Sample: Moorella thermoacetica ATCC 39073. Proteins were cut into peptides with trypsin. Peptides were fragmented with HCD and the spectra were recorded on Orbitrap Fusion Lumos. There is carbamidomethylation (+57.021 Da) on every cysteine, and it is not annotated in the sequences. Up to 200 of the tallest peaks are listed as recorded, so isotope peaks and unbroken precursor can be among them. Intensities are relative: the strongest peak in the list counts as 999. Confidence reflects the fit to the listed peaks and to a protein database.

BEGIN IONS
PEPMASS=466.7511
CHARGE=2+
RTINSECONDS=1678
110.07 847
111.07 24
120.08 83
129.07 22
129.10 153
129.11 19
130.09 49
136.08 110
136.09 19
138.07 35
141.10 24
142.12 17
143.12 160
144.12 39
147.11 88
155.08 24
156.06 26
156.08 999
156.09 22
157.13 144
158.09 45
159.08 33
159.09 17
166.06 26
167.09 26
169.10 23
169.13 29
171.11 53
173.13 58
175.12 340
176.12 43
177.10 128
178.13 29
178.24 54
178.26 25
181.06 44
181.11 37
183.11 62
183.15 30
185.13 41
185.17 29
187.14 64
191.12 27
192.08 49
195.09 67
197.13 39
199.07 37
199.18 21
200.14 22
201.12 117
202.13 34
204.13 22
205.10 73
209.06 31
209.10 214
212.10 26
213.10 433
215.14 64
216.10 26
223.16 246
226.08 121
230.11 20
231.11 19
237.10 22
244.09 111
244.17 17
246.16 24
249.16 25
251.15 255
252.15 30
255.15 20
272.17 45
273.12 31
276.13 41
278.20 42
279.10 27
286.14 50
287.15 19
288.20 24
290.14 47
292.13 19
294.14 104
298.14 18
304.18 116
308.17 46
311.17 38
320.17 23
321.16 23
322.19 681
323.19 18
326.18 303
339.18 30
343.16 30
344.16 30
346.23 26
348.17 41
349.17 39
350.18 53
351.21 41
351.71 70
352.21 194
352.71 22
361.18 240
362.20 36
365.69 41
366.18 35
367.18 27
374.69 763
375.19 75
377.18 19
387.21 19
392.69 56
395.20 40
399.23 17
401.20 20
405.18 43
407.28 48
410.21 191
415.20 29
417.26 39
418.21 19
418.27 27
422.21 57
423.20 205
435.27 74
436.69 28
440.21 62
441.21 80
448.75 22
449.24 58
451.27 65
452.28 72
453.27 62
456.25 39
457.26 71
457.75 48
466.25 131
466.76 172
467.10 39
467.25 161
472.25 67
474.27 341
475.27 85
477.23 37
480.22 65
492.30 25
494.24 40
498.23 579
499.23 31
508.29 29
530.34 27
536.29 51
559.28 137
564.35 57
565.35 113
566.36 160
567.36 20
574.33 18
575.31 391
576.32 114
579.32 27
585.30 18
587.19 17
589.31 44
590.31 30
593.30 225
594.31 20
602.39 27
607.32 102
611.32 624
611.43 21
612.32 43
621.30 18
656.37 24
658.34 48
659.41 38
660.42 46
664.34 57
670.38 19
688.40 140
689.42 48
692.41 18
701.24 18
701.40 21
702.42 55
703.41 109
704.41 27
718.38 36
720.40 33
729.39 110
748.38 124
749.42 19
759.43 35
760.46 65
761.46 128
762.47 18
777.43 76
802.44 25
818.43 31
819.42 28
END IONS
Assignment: LAHLGDLGH 99%
Modifications: none | Formula: C41H65N13O12 | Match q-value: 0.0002 | Specificity: one end was not made by the enzyme | Residues whose order the peaks leave open: none
Peaks accounted for:
ion	m/z
imm H	110.07
imm H M+1	111.07
y1-H2O	138.07
internal-LG-CO	143.12
internal-LG-CO M+1	144.12
y1	156.08
a2	157.13
internal-LG	171.11
internal-AH-CO	181.11
b2	185.13
y2-H2O	195.09
internal-AH	209.10
y4-H2O^2+	212.10
y2	213.10
internal-HL-CO	223.16
internal-HL	251.15
internal-HL M+1	252.15
internal-LGD	286.14
b3-H2O	304.18
y3-H2O	308.17
b3	322.19
b3 M+1	323.19
y3	326.18
internal-GDLG	343.16
y7-H2O^2+	365.69
y7^2+	374.69
y7^2+ M+1	375.19
y8-H2O^2+	401.20
a4	407.28
y8^2+	410.21
b4-H2O	417.26
y4-H2O	423.20
b4	435.27
y4	441.21
y5-H2O	480.22
b5	492.30
y5	498.23
y5 M+1	499.23
a6	579.32
b6-H2O	589.31
b6-H2O M+1	590.31
y6-H2O	593.30
y6-H2O M+1	594.31
b6	607.32
y6	611.32
y6 M+1	612.32
a7	692.41
b7	720.40
y7	748.38
b8	777.43
y8	819.42